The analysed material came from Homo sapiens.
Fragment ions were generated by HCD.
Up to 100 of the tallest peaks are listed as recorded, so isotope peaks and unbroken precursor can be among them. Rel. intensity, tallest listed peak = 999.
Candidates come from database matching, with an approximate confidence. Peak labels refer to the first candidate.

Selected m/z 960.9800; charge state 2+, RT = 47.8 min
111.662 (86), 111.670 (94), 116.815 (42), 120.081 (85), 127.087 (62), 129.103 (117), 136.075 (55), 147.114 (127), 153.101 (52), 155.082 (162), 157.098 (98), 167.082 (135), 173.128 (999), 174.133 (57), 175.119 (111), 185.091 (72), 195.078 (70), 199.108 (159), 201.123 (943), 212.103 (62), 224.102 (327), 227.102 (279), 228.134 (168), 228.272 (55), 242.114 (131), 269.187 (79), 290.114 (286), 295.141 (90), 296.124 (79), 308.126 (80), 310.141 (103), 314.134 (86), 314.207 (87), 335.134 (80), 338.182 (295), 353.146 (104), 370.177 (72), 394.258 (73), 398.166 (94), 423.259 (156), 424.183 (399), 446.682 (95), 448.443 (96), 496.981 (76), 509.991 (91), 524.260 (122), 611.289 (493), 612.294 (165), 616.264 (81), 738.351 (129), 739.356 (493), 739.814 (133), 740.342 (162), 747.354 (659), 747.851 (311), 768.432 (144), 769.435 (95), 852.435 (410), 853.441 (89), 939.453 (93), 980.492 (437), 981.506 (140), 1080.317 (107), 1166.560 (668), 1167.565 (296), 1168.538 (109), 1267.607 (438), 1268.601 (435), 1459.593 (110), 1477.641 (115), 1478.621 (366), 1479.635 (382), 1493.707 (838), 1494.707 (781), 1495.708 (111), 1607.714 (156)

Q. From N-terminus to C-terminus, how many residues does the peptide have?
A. 16 residues.

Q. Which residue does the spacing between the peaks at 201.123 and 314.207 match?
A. A residue mass of 113.084, that of leucine or isoleucine (L/I), matches the observed gap of 113.084.

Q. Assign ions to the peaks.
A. y1 +R at 175.119, y2 +Y at 338.182, y3 +W at 524.260, y4 +S at 611.289, y5 +Q at 739.356, y6 +I at 852.435, y7 +Q at 980.492, y9 +GE at 1166.560, y10 +T at 1267.607, y12 +PE at 1493.707, y12²⁺ at 747.354, b2 +TV at 201.123, b3 +I at 314.207, y12-H2O²⁺ at 738.351, a2 at 173.128, internal PE-CO at 199.108, internal NP at 212.103, internal PE at 227.102, internal IN at 228.134, immonium Y at 136.075, a2 isotope at 174.133, y4 isotope at 612.294, y12²⁺ isotope at 747.851, y6 isotope at 853.441, y9 isotope at 1167.565, y10 isotope at 1268.601, y12 isotope at 1494.707, y12 2nd isotope at 1495.708

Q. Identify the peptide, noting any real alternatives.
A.
#1 TVINPETGEQIQSWYR: 99%

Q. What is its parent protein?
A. Dipeptidyl peptidase 3 (DPP3, Q9NY33), residues 475 to 490.

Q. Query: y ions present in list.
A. y1, y2, y3, y4, y5, y6, y7, y9, y10 and y12.

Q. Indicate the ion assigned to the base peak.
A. The peak at m/z 173.128 belongs to a2, i.e. the first 2 residues (TV), charge 1+, minus CO.